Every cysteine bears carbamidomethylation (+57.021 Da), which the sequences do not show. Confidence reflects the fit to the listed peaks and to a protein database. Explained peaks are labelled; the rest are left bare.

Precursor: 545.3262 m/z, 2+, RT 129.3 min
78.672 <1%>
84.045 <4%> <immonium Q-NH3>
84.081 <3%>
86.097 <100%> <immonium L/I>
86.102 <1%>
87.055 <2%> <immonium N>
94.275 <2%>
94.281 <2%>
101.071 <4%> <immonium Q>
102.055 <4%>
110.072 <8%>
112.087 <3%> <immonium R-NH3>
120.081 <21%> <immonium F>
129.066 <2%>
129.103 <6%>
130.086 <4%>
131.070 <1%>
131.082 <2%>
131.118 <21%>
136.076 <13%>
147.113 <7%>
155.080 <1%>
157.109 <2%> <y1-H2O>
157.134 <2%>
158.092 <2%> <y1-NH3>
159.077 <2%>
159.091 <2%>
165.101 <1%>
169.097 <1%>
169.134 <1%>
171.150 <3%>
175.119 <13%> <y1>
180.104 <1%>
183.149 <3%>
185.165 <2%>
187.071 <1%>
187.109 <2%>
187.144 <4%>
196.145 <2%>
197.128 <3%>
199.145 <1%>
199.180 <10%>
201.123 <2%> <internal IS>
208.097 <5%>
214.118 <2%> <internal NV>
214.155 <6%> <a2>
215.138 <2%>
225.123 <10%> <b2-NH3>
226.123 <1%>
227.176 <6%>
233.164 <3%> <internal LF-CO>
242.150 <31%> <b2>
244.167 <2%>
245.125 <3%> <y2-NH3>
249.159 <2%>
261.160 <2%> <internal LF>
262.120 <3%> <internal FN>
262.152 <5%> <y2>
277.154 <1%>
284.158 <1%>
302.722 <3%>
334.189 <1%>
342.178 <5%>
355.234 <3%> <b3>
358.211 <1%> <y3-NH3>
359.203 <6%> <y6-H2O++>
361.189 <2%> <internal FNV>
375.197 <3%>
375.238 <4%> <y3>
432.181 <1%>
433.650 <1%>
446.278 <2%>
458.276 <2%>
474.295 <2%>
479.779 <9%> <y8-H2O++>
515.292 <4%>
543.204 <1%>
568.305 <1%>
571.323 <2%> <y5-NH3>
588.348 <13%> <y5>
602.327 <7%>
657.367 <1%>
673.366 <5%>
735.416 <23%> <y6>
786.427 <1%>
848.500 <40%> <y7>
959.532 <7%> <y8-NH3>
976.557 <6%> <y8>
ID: IQLFNVISR [99%]
Modifications: none; Molecular formula: C50H84N14O13; Mass error: +3.3 ppm; Matched intensity: 64%; Bond coverage: 7 of 8; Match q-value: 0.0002; Species: Caenorhabditis elegans; Observed mass: 1088.638 Da; Order taken from the database: N5-V6

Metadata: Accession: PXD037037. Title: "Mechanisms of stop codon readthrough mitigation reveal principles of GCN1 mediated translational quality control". Organisms in this study: Caenorhabditis elegans and Homo sapiens. Peptides were produced with trypsin as the protease. MS2 spectra: HCD, acquired on Q Exactive HF.